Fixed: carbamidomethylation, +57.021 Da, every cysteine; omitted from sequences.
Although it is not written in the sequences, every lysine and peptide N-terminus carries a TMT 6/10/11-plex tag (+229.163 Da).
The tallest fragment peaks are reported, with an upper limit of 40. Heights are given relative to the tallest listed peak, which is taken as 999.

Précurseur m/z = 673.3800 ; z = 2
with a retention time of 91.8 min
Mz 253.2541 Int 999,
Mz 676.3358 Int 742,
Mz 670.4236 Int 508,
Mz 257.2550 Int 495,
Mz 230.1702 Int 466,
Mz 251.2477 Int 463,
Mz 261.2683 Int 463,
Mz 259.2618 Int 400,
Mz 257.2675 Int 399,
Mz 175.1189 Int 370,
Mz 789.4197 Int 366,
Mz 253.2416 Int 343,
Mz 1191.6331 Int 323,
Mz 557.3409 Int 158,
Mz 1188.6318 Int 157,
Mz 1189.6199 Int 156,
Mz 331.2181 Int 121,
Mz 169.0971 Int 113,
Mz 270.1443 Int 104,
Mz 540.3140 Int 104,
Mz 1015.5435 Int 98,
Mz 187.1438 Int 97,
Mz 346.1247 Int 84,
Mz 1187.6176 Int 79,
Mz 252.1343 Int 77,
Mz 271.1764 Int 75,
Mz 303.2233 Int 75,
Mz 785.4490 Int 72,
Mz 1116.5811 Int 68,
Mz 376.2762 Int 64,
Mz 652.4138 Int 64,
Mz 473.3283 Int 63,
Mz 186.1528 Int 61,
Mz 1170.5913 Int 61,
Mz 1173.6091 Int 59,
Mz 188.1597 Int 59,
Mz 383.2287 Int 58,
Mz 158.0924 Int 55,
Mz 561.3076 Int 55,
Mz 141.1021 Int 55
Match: TTEDLPATIR (confidence 0.99)
Modified residues: only the fixed ones | Theoretical neutral mass: 1344.7452 Da | Share of listed intensity explained: 42% | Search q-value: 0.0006 | Neutral mass: 1344.745 Da
Matched peaks: y1-NH3+ at 158.0924, y1+ at 175.1189, whole tag at 230.1702, internal PAT-H2O at 252.1343, internal PAT at 270.1443, y2-NH3+ at 271.1764, a1+ at 303.2233, b1+ at 331.2181, internal TED at 346.1247, internal LPAT at 383.2287, y5-NH3+ at 540.3140, y5+ at 557.3409, b3+ at 561.3076, y6-H2O+ at 652.4138, y6+ at 670.4236, b4+ at 676.3358, y7+ at 785.4490, b5+ at 789.4197, y9+ at 1015.5435

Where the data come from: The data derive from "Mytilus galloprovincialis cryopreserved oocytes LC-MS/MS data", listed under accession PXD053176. Source species: Mytilus galloprovincialis. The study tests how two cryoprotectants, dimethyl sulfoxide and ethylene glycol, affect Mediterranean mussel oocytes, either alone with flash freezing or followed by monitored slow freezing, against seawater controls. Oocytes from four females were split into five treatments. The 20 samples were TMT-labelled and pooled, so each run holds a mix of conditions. Experimental condition: material: oocytes; multiplexed conditions: seawater control, DMSO 1.5 M, ethylene glycol 1.5 M, each cryoprotectant with flash freezing or monitored slow freezing; fraction: 2. Proteins were digested with trypsin. The experiment used LTQ Orbitrap Elite as its mass spectrometer.